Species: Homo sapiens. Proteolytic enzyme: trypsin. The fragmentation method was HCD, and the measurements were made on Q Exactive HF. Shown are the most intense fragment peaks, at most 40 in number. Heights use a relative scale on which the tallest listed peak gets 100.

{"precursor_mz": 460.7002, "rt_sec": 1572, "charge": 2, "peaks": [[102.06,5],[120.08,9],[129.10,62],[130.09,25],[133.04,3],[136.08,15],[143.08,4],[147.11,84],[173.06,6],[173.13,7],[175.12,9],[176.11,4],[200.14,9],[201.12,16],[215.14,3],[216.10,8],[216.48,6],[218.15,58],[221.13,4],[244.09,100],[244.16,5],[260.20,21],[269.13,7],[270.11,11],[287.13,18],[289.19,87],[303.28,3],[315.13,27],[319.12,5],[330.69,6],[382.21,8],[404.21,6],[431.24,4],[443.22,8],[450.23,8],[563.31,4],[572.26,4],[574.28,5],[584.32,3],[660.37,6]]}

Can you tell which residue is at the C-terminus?
Lysine, i.e. K.

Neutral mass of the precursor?
Take the m/z, subtract 1.00728, multiply what remains by 2, and you get 919.386 Da.

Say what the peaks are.
147.11: y1, 244.16: y2, 574.28: y5, 129.10: y1-H2O, 130.09: y1-NH3, 133.04: a1, 319.12: a2, 102.06: imm(E)

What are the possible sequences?
C(+57.02)WESNPK
How sure: probable

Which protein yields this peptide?
Beta-hexosaminidase subunit beta (HEXB, P07686), residues 360 to 366.

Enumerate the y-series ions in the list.
y1, y2 and y5.

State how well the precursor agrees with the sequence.
Compared with the calculated m/z (460.7002), the error amounts to 0.0 ppm.